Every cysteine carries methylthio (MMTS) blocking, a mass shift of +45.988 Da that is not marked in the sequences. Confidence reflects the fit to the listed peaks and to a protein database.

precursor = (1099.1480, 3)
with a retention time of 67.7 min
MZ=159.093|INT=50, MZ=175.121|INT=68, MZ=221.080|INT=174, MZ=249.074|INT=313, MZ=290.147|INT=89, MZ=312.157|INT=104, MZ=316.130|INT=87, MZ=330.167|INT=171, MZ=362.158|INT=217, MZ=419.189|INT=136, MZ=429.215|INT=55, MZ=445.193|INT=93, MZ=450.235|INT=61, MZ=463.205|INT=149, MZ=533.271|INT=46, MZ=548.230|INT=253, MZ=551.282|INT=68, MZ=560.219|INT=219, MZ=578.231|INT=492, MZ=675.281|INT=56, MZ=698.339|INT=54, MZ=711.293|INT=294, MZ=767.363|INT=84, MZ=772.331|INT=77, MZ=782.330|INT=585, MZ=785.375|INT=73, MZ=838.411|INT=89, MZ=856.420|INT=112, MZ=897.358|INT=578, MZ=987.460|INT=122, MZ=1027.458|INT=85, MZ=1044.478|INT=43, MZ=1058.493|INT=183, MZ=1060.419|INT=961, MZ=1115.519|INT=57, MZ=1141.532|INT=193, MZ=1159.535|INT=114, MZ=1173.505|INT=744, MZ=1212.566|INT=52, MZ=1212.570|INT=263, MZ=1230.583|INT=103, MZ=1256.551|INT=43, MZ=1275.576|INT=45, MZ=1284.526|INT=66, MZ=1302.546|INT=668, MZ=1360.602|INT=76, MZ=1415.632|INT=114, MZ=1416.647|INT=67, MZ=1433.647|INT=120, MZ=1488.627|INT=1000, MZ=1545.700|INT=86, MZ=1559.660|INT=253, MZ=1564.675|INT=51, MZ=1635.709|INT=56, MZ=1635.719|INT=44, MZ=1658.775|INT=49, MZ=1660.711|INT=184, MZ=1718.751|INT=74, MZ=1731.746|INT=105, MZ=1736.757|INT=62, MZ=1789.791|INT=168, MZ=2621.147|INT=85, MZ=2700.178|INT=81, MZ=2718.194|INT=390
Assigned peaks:
175.121 → y1 +R
290.147 → y2 +D
419.189 → y3 +E
548.230 → y4 +E
711.293 → y5 +Y
782.330 → y6 +A
897.358 → y7 +D
1060.419 → y8 +Y
1173.505 → y9 +I
1302.546 → y10 +E
1488.627 → y11 +W
1559.660 → y12 +A
1660.711 → y13 +T
1731.746 → y14 +A
2621.147 → y23
2718.194 → y24 +P
249.074 → b2 +CV
362.158 → b3 +L
463.205 → b4 +T
578.231 → b5 +D
675.281 → b6 +P
772.331 → b7 +P
1027.458 → b10 +PSA
1275.576 → b12 +TF
1433.647 → b14 +SA
1564.675 → b15 +M
1635.719 → b16 +A
1736.757 → b17 +T
1284.526 → y10-H2O
2700.178 → y24-H2O
445.193 → b4-H2O
560.219 → b5-H2O
1415.632 → b14-H2O
1718.751 → b17-H2O
1789.791 → b18-H2O
221.080 → a2
312.157 → LTD-H2O internal
316.130 → WE internal
330.167 → LTD internal
429.215 → WEI internal
450.235 → PPPSA internal
551.282 → PPPSAT internal
159.093 → imm(W)
1416.647 → b14-H2O 13C
Top hit: CVLTDPPPSATFSAMATAWEIYDAYEEDR
Confidence: almost certain
Calculated mass: 3294.4196 Da | Precursor error: +0.8 ppm | Source protein: Dynein intermediate chain, putative (Tb11.02.2640, Q385R8) | Measured neutral mass: 3294.422 Da | Residues whose order the peaks leave open: C1-V2, P8-A10, T11-F12, S13-A14

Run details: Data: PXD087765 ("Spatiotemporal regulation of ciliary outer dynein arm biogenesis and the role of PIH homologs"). Sample origin: Trypanosoma brucei. The study examines how PIH proteins, acting as cytoplasmic assembly factors, contribute to outer dynein arm assembly in Trypanosoma brucei. Proximity labelling (BioID) of four PIH proteins was performed, and cytosolic outer dynein arm complexes were pulled down via YFP-tagged intermediate chain IC1 from wild-type and PIH1D1 RNAi-depleted cells (72 h induction) to identify interactors. Conditions of this sample: genotype: PIH1D1 RNAi knockdown. The proteins had been digested by trypsin. The spectra were recorded on TripleTOF 5600.